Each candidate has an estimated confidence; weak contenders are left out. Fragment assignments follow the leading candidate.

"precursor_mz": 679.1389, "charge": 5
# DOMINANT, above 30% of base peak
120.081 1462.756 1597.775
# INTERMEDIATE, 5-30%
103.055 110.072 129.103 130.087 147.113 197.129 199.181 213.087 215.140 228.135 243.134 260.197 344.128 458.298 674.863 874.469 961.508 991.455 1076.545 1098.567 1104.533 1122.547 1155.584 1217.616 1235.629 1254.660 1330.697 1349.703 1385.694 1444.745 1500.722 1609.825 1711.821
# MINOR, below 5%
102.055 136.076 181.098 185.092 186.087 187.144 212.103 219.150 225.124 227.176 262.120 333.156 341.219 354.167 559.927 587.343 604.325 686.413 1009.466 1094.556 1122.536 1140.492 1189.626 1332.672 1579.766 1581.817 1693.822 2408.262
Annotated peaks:
102.055	a(1)
110.072	H immonium
120.081	F immonium
129.103	y(1)-H2O
130.087	y(1)-NH3
147.113	y(1)
185.092	internal PD-CO
186.087	internal AN
199.181	internal II-CO
212.103	internal NP
213.087	internal PD
215.140	a(2)
225.124	b(2)-H2O
227.176	internal II
228.135	internal LN
243.134	b(2)
260.197	y(2)
262.120	internal NF
333.156	internal NFA
341.219	internal ILN
344.128	internal PDM
354.167	b(3)-H2O
458.298	y(4)
587.343	y(5)
674.863	b(12) 2+
686.413	y(6)
874.469	y(8)
961.508	y(9)
991.455	b(9)-H2O
1009.466	b(9)
1094.556	a(10)
1098.567	y(10)
1104.533	b(10)-H2O
1122.547	b(10)
1155.584	y(11)
1217.616	b(11)-H2O
1235.629	b(11)
1254.660	y(12)
1330.697	b(12)-H2O
1385.694	y(13)
1444.745	b(13)-H2O
1462.756	b(13)
1500.722	y(14)
1579.766	y(15)-H2O
1597.775	y(15)
1609.825	b(14)
1693.822	y(16)-H2O
1711.821	y(16)
Sequence: EIEADKHDAIILNFANPDMVGHSGMVEPTIK (confidence 99%)
Mods: none
Backbone bonds with an ion: 21 of 30
Protein: 2,3-bisphosphoglycerate-independent phosphoglycerate mutase (gpmI, P39773)
Protein positions: 386-416
Measured neutral mass: 3390.658 Da
Residues the ladder does not order: E1-I2, E3-A9, G24-M25, P28-T29

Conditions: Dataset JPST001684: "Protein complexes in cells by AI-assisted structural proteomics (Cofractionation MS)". Sample organism: Bacillus subtilis subsp. subtilis str. 168. Protease for the digest: trypsin. Instrument for these spectra: Q Exactive.